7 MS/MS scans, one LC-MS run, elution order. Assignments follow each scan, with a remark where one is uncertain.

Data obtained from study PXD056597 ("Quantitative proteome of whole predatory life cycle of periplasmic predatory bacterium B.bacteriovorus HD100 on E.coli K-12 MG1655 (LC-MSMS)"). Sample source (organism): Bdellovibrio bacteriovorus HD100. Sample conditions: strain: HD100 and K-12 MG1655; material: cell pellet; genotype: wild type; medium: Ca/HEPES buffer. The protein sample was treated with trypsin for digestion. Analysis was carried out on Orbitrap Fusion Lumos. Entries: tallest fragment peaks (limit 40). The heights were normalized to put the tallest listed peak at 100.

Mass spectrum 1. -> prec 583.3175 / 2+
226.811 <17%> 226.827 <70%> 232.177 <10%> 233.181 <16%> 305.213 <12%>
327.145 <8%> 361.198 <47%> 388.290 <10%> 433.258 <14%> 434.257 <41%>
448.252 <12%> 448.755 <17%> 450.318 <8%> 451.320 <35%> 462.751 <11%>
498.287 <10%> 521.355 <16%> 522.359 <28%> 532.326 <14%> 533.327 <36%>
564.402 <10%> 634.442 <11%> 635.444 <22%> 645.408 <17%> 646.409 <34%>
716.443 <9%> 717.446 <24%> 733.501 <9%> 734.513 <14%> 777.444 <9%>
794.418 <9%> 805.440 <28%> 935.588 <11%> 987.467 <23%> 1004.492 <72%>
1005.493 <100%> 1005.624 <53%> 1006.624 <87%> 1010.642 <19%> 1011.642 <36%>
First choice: (+304.21)-SLNGEWR - about even, 60%; alternatively another sequence or form - about even, 40%
Measured neutral mass: 1164.620 Da
Assignments:
whole tag 305.213
y2 361.198
a5 777.444
b5 805.440

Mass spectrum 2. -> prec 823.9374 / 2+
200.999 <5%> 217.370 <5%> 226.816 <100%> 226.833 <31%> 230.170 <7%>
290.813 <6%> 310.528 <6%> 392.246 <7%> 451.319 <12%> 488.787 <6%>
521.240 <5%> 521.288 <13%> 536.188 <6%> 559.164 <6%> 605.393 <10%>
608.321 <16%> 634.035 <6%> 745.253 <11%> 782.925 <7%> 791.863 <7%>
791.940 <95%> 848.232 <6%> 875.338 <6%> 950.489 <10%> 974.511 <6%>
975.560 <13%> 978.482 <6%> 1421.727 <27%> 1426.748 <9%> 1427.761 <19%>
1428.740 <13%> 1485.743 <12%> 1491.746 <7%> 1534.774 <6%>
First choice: (+304.21)-SESPSWM(+15.99)AK(+304.21) - highly likely, 90%
Organism: Bdellovibrio bacteriovorus
Measured neutral mass: 1645.860 Da
Assignments:
b1 392.246
y1 451.319
b2 521.288
y3-CH4SO 605.393
b3 608.321
parent-CH4SO^2 791.940
a6 950.489
y6-CH4SO 975.560
b6 978.482

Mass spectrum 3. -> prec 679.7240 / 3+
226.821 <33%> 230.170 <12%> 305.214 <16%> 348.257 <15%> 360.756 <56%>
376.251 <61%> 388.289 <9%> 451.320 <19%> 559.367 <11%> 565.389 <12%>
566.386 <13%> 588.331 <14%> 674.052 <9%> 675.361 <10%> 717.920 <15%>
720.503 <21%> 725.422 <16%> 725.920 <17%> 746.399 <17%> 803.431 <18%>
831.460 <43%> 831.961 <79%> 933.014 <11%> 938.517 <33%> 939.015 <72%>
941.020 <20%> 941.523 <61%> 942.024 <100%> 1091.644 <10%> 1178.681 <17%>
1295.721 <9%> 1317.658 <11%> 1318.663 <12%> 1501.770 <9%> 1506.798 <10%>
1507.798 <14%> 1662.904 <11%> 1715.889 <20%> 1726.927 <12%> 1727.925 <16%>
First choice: (+304.21)-APDSALSGAAGDLRK(+304.21) - almost certain, 99%
Organism: Bdellovibrio bacteriovorus
Measured neutral mass: 2036.150 Da
Assignments:
whole tag 305.214
a1 348.257
y3^2 360.756
b1 376.251
y1 451.320
b3 588.331
parent-NH3^3 674.052
b4 675.361
y3 720.503
y12^2 725.422
y12^2 M+1 725.920
b5 746.399
y14^2 831.460
y14^2 M+1 831.961
y8 1091.644
y9 1178.681
b12 1317.658
b12 M+1 1318.663

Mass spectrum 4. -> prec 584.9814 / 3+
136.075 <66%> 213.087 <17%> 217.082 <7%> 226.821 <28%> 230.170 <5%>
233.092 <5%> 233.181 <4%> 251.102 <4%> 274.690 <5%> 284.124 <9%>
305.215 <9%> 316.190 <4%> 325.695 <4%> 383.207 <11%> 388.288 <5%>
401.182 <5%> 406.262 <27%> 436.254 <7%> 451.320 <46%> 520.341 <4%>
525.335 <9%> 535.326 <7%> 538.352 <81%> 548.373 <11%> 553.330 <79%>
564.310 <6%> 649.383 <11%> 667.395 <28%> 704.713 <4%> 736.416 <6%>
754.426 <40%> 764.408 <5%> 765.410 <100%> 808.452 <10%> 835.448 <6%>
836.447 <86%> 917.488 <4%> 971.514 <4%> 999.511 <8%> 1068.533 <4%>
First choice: (+304.21)-TFPDAYSESK(+304.21) - almost certain, 99%
Organism: Bdellovibrio bacteriovorus
Measured neutral mass: 1751.922 Da
Assignments:
imm Y 136.075
int. PD 213.087
int. SE 217.082
int. YS-H2O 233.092
int. YS 251.102
int. PDA 284.124
whole tag 305.215
b1 406.262
y1 451.320
y2-H2O 520.341
a2 525.335
y2 538.352
b2 553.330
y3-H2O 649.383
y3 667.395
y4-H2O 736.416
y4 754.426
b4 765.410
a5 808.452
b5 836.447
y5 917.488
a6 971.514
b6 999.511
b7-H2O 1068.533

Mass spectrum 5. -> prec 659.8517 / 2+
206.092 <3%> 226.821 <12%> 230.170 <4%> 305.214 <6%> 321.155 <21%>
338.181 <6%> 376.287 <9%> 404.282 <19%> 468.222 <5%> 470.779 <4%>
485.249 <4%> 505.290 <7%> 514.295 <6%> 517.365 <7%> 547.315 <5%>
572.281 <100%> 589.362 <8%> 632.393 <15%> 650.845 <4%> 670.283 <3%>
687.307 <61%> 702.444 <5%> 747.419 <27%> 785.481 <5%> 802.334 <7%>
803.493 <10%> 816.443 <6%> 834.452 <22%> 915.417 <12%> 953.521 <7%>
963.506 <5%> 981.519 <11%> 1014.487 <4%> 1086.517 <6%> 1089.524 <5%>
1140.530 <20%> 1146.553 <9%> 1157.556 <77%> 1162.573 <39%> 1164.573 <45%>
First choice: (+304.21)-VIDDSFYR - almost certain, 99%
Organism: Bdellovibrio bacteriovorus
Measured neutral mass: 1317.689 Da
Assignments:
whole tag 305.214
y2-NH3 321.155
y2 338.181
a1 376.287
b1 404.282
y3-NH3 468.222
y3 485.249
b2 517.365
y4 572.281
b3 632.393
parent-H2O^2 650.845
y5-NH3 670.283
y5 687.307
b4 747.419
y6 802.334
b5-H2O 816.443
b5 834.452
y7 915.417
a6 953.521
b6-H2O 963.506
b6 981.519

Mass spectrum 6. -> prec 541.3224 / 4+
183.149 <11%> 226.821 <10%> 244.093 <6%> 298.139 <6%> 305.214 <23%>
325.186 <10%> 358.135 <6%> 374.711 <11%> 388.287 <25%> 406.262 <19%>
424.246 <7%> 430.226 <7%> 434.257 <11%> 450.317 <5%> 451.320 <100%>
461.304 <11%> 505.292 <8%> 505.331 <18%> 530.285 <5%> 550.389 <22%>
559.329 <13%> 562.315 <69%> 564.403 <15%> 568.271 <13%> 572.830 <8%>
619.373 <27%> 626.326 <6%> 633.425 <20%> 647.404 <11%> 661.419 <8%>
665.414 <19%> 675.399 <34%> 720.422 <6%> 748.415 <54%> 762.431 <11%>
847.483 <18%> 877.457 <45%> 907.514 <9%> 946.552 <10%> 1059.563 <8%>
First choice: (+304.21)-TVNEVVVPINQDVK(+304.21) - almost certain, 99%
Organism: Bdellovibrio bacteriovorus
Measured neutral mass: 2161.260 Da
Assignments:
int. NE 244.093
whole tag 305.214
int. PIN 325.186
int. NQD 358.135
b1 406.262
y1 451.320
b2 505.331
y2 550.389
y7^2 559.329
int. PINQD 568.271
b3 619.373
y3-H2O 647.404
y3 665.414
a4 720.422
b4 748.415
b5 847.483
y5 907.514
b6 946.552

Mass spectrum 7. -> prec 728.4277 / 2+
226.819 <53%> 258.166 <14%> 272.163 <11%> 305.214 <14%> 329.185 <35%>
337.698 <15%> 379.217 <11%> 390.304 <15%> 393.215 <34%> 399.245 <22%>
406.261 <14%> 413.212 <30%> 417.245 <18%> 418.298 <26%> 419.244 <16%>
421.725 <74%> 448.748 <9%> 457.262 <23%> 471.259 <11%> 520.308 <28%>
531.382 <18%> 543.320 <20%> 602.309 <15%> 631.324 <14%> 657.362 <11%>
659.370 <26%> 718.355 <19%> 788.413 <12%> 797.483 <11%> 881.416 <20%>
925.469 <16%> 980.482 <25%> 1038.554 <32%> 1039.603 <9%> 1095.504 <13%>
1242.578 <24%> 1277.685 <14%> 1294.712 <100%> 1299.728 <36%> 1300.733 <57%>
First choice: (+304.21)-ILHELELER - almost certain, 99%
Organism: Bdellovibrio bacteriovorus
Measured neutral mass: 1454.841 Da
Assignments:
whole tag 305.214
a1 390.304
b4^2 399.245
y3 417.245
b1 418.298
b6^2 520.308
b2 531.382
y5 659.370
y6 788.413
b4 797.483
y7 925.469
y8 1038.554
b6 1039.603
Probably mixed in: (+304.21)-THNQGVFDVYSPDMLR, charge 3, m/z 728.37; its peaks: y3 419.244, b2 543.320, y5 631.324, b3 657.362, y6 718.355, y7 881.416, y8 980.482, y10 1242.578